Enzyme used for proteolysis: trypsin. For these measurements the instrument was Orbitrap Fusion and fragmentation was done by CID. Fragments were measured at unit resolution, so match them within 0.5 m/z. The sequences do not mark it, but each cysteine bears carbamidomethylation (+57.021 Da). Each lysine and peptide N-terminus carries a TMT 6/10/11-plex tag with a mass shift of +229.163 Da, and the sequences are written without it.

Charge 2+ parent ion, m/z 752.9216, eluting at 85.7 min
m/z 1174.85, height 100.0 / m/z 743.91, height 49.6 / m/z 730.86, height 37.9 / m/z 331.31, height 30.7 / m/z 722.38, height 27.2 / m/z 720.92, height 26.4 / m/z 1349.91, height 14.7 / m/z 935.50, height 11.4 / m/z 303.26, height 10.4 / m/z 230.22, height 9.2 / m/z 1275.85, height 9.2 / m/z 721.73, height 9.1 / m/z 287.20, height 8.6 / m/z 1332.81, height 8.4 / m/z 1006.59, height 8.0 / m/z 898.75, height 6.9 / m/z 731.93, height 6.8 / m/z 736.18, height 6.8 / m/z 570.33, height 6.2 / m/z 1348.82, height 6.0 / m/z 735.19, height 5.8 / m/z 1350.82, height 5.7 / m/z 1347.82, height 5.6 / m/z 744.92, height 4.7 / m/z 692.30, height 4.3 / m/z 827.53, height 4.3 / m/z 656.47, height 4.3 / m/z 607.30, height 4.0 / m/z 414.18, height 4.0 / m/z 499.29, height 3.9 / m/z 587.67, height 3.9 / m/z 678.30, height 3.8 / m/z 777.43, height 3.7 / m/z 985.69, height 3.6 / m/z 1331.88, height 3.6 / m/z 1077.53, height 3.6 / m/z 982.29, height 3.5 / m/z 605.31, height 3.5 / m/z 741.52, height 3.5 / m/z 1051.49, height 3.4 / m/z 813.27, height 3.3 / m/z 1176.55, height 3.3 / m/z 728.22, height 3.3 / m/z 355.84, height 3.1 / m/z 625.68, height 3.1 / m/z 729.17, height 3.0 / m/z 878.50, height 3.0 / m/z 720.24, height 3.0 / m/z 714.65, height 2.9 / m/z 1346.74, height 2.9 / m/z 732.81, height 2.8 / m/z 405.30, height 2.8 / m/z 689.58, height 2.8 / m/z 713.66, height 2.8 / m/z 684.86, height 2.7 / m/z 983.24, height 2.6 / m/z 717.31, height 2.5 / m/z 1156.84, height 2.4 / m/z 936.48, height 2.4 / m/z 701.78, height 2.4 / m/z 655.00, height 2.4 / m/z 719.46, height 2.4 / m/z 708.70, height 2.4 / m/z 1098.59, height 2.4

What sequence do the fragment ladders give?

Charge 2+ and m/z 752.9216 put the neutral mass of the precursor at 1503.829 Da.

The y series goes from the C-terminus, and its starting value is water plus a proton (19.018):
y 607.30: +588.28 = an unresolved gap
y 678.30: +71.00 = A
y 777.43: +99.13 = V
y 878.50: +101.07 = T
y 935.50: +57.00 = G
y 1006.59: +71.09 = A
y 1077.53: +70.94 = A
y 1174.85: +97.32 = P
Subtracting the last y ion from MH+: 329.99 = T with the terminal +229.16

The b ladder begins at 1.007 (a proton) and is read from the N-terminus:
b1 331.31: +330.30 = T with the terminal +229.16
b3 499.29: +167.98 = possibly A + P
b4 570.33: +71.04 = A
b 827.53: +257.20 = possibly A + W, or C(+57.02) + P, or E + Q, or R + T
b 898.75: +71.22 = A
b 985.69: +86.94 = S
How far from the last b ion to MH+ minus water? 501.14 = an unresolved gap

Partial sequence: TPAAGTVAS[501.14 Da].

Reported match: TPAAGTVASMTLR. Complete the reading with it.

- MTLR: calculated 501.273, observed 501.14
Its calculated mass is 1503.828 Da, and the precursor gives 1503.829.

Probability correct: 0.99
Peak annotations:
303.26  a1
331.31  b1
499.29  b3
570.33  b4
607.30  y5
678.30  y6
743.91  prec-H2O++
777.43  y7
827.53  b7
878.50  y8
898.75  b8
935.50  y9
936.48  y9 isotope
985.69  b9
1006.59  y10
1077.53  y11
1098.59  b10-H2O
1174.85  y12